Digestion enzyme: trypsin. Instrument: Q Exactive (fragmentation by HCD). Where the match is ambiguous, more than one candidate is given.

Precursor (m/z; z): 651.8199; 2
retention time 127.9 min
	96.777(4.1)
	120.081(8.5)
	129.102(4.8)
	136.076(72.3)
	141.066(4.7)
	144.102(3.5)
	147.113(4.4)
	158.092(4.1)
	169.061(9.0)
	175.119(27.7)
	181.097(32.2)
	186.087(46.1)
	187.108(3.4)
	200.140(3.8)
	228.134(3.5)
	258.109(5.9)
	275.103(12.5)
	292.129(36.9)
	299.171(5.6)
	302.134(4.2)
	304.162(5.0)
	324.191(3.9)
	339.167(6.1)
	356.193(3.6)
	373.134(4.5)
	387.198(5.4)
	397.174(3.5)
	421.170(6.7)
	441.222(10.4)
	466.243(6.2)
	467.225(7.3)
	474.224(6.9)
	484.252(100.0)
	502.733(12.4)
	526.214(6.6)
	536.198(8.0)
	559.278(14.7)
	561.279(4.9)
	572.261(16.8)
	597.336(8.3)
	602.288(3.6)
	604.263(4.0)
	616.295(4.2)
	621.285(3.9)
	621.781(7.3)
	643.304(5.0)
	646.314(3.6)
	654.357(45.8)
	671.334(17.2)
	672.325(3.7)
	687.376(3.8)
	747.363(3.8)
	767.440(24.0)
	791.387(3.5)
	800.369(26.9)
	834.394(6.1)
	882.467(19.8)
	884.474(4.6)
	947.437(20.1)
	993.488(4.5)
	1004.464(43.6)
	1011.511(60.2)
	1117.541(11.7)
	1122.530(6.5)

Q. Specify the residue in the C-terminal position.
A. It is arginine (R).

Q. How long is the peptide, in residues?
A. 11 residues long.

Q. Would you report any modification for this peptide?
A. No.

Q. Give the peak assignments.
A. 120.08 = immonium F | 158.09 = a2 | 169.06 = b2-NH3 | 175.12 = y1 | 186.09 = b2 | 299.17 = b3 | 304.16 = y2 | 339.17 = b4-NH3 | 356.19 = b4 | 441.22 = y3 | 474.22 = y7++ | 502.73 = y8++ | 559.28 = y9++ | 572.26 = y4 | 616.30 = y10++ | 643.30 = precursor-NH3++ | 671.33 = y5 | 800.37 = y6 | 947.44 = y7 | 1004.46 = y8 | 1117.54 = y9

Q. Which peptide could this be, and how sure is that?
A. ANLGFEVMHER
Est. probability: 0.99

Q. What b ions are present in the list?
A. b2, b3 and b4.

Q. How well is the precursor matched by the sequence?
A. The calculated m/z equals 651.8166; accordingly, the error equals +5.1 ppm.

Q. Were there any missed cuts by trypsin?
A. Count: 0.

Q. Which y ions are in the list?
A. y1, y2, y3, y4, y5, y6, y7, y8, y9 and y10.